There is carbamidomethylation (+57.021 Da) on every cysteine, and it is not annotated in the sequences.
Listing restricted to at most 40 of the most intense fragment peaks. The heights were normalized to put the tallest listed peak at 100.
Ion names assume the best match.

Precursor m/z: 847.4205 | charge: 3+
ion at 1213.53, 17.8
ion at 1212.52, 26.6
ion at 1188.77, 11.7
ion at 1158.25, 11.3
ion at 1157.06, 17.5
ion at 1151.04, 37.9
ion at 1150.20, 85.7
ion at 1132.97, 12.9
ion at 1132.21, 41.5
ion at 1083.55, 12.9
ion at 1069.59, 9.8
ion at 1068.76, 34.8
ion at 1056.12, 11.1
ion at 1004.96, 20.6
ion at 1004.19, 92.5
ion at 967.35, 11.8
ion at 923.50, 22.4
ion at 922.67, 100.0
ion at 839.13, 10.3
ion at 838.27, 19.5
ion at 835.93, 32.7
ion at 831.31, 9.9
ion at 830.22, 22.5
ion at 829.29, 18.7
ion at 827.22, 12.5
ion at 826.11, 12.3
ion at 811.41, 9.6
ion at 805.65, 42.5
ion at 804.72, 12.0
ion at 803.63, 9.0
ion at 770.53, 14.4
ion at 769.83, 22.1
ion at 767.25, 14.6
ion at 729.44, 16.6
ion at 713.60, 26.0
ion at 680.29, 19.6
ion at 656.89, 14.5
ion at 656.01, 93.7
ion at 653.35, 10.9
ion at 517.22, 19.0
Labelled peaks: 517.22 -> y(4), 656.01 -> y(11)++, 680.29 -> b(5)-NH3, 713.60 -> y(12)++, 729.44 -> y(6), 767.25 -> y(19)+++, 769.83 -> y(13)++, 805.65 -> y(14)++, 827.22 -> b(6)-NH3, 922.67 -> y(16)++, 1004.19 -> y(17)++, 1068.76 -> y(18)++, 1132.21 -> b(19)-H2O++, 1150.20 -> y(19)++
What it could be:
1. QLYEYFSALDPIQENPDKELK 50%
2. QLYEYFSAIDPIQENPDKELK 50%
The I/L forms fit the peaks equally well.
Precursor neutral mass: 2539.240 Da

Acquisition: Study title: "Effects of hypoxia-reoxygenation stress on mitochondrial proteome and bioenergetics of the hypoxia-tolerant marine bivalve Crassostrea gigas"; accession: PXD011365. The sample was taken from Magallana gigas. Experimental condition: material: gill mitochondria; extract: phosphoprotein-enriched mitochondrial proteins. Peptides were produced with trypsin as the protease. The fragment scans are low resolution (about ±0.5 m/z).